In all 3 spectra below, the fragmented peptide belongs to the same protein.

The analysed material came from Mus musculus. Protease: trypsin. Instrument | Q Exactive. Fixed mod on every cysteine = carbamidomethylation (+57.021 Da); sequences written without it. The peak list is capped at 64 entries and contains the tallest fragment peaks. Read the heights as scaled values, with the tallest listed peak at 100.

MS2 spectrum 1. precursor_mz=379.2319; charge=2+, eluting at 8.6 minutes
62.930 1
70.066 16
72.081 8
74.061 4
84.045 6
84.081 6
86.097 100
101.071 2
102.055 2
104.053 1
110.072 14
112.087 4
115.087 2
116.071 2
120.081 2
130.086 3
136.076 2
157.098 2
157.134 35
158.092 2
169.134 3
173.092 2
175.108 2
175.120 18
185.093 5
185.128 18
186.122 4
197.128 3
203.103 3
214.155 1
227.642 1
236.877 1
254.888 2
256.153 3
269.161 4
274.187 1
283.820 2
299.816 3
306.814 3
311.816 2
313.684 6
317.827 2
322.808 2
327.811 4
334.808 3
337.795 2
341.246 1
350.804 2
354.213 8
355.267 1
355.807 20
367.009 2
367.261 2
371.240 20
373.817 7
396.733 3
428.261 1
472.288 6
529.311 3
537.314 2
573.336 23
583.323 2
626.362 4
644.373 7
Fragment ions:
* 70.066 = immonium P
* 72.081 = immonium V
* 74.061 = immonium T
* 86.097 = immonium L/I
* 112.087 = immonium R-NH3
* 157.134 = a2
* 158.092 = y1-NH3
* 169.134 = int PV-CO
* 173.092 = int AT
* 175.108 = int TT-CO
* 175.120 = y1
* 185.093 = int TT-H2O
* 185.128 = b2
* 197.128 = int PV
* 203.103 = int TT
* 227.642 = y4-H2O++
* 274.187 = y2
* 313.684 = y6-H2O++
* 354.213 = y3-NH3
* 371.240 = y3
* 472.288 = y4
* 573.336 = y5
* 626.362 = y6-H2O
* 644.373 = y6
First choice: LATTPVR (99%)

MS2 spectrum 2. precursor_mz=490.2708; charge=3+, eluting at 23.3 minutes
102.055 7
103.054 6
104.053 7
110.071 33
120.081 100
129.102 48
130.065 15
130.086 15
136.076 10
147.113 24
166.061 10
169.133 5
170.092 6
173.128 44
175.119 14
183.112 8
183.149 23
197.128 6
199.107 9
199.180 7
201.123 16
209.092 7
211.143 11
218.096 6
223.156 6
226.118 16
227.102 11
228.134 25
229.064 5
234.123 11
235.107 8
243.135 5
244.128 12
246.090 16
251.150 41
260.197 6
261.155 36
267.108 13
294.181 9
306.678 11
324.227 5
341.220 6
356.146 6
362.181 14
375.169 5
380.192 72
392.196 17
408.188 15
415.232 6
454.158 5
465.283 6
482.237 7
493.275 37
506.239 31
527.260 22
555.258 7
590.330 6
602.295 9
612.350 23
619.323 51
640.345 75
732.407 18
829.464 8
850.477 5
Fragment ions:
* 102.055 = immonium E
* 104.053 = immonium M
* 110.071 = immonium H
* 120.081 = immonium F
* 129.102 = y1-H2O
* 130.086 = y1-NH3
* 147.113 = y1
* 183.149 = int PL-CO
* 211.143 = int PL
* 218.096 = int NM-CO
* 223.156 = a2
* 228.134 = int LN
* 243.135 = int EL
* 244.128 = y2-NH3
* 246.090 = int NM
* 251.150 = b2
* 261.155 = y2
* 267.108 = int HE
* 324.227 = int PLL
* 341.220 = int LLN
* 362.181 = b3-H2O
* 375.169 = y3-NH3
* 380.192 = b3
* 392.196 = y3
* 415.232 = y7++
* 465.283 = a4
* 493.275 = b4
* 506.239 = y4
* 527.260 = int HELF
* 602.295 = y5-NH3
* 612.350 = a5
* 619.323 = y5
* 640.345 = b5
* 732.407 = y6
* 829.464 = y7
* 850.477 = b7
First choice: IHELFPLLNMNK (99%)

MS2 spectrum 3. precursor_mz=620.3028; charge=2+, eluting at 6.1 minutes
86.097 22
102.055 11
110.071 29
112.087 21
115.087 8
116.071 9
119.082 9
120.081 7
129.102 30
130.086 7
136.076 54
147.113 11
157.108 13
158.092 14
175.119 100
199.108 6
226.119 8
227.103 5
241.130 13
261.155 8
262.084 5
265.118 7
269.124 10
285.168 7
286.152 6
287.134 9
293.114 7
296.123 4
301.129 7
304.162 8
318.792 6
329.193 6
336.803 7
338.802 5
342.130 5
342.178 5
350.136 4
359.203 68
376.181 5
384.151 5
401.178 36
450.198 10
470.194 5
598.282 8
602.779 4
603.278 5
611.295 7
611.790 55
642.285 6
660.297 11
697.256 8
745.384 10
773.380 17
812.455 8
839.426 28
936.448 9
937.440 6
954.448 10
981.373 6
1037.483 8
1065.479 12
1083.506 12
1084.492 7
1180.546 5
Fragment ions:
* 86.097 = immonium L/I
* 102.055 = immonium E
* 112.087 = immonium R-NH3
* 136.076 = immonium Y
* 157.108 = y1-H2O
* 158.092 = y1-NH3
* 175.119 = y1
* 265.118 = int YE-CO
* 269.124 = b2-NH3
* 286.152 = b2
* 287.134 = y2-NH3
* 293.114 = int YE
* 304.162 = y2
* 384.151 = b3-NH3
* 401.178 = b3
* 450.198 = y3-NH3
* 470.194 = b4-H2O
* 611.295 = p-H2O++
* 611.790 = p-NH3++
* 642.285 = b6-H2O
* 660.297 = b6
* 745.384 = a7
* 773.380 = b7
* 839.426 = y7
* 936.448 = b8
* 937.440 = y8-NH3
* 954.448 = y8
* 1065.479 = b9
* 1083.506 = y9
First choice: REDSATLYER (99%)

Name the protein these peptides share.
Dimethylglycine dehydrogenase, mitochondrial (Dmgdh, Q9DBT9).

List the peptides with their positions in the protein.
LATTPVR (130-136), IHELFPLLNMNK (162-173), REDSATLYER (681-690).

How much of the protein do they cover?
The sequence coverage is 29 of 869 residues, equal to 3%.